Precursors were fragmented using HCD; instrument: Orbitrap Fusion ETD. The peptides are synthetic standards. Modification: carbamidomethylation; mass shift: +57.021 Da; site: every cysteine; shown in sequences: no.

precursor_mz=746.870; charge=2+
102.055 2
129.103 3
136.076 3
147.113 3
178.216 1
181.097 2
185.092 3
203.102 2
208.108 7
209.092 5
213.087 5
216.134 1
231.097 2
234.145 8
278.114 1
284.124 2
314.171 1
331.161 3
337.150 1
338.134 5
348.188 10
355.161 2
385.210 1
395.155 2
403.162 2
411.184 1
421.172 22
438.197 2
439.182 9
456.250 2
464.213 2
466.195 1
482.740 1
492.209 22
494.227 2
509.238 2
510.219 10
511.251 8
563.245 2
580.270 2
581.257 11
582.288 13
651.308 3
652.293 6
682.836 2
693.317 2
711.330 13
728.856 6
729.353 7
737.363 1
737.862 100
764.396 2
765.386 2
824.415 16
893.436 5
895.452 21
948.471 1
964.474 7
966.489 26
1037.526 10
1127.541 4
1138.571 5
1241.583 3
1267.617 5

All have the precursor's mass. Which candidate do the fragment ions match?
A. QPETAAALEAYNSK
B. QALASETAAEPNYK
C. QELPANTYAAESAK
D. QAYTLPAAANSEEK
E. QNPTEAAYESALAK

Best fit: A
The number of matched b and y ions is 14 for A, 3 for B, 2 for C, 3 for D and 2 for E.

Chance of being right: 0.99
Peak identities:
imm(E) 102.055
y1-H2O 129.103
imm(Y) 136.076
y1 147.113
internal ET-CO 203.102
b2-H2O 208.108
b2-NH3 209.092
internal ET-H2O 213.087
y2-H2O 216.134
internal ET 231.097
y2 234.145
internal YN 278.114
internal ALE 314.171
y3-NH3 331.161
b3-H2O 337.150
b3-NH3 338.134
y3 348.188
b3 355.161
internal AALE 385.210
b4-H2O 438.197
b4-NH3 439.182
y4-NH3 494.227
b5-H2O 509.238
b5-NH3 510.219
y4 511.251
b6-H2O 580.270
b6-NH3 581.257
y5 582.288
b7-H2O 651.308
b7-NH3 652.293
y13 2+ 682.836
y6-H2O 693.317
y6 711.330
p-H2O 2+ 737.862
b8-H2O 764.396
y7 824.415
b9-H2O 893.436
y8 895.452
y9-H2O 948.471
b10-H2O 964.474
y9 966.489
y10 1037.526
b11-H2O 1127.541
y11 1138.571
b12-H2O 1241.583
y12 1267.617